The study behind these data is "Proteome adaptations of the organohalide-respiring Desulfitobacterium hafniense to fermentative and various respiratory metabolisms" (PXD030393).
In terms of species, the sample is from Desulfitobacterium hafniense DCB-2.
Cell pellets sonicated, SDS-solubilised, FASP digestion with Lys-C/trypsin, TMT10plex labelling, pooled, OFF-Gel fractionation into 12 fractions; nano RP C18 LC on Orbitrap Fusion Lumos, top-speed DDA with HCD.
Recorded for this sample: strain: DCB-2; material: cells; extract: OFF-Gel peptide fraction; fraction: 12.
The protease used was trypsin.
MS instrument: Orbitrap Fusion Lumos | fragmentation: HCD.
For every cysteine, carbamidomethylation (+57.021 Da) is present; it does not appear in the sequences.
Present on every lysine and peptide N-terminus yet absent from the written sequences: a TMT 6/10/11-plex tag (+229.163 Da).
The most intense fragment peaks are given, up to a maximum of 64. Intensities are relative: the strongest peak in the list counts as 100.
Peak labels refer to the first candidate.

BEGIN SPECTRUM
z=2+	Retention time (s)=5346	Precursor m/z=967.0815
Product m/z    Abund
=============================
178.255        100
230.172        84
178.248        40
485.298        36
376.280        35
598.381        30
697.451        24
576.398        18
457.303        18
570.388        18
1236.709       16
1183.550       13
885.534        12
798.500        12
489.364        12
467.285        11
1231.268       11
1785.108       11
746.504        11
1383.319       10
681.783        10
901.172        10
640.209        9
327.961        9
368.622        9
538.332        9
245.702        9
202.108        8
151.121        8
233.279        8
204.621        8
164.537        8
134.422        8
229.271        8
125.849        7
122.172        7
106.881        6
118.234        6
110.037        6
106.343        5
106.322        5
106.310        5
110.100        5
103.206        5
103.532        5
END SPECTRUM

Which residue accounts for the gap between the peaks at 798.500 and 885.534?
With a residue mass of 87.032, serine (S) matches the gap of 87.034.

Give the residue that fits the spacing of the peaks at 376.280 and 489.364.
The residue matching the gap of 113.084 is leucine or isoleucine (L/I), residue mass 113.084.

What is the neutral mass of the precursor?
1932.148 Da, the result of (m/z minus 1.00728) times 2.

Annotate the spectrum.
230.17 (tag ion), 485.30 (b3), 376.28 (y1), 598.38 (b4), 697.45 (b5), 576.40 (y3), 457.30 (a3), 570.39 (a4), 1236.71 (y10), 885.53 (b7), 798.50 (b6), 489.36 (y2), 467.29 (b3-H2O), 746.50 (y5)

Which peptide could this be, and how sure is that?
1. PGTIVTSNTSGISLK (almost certain, 99%)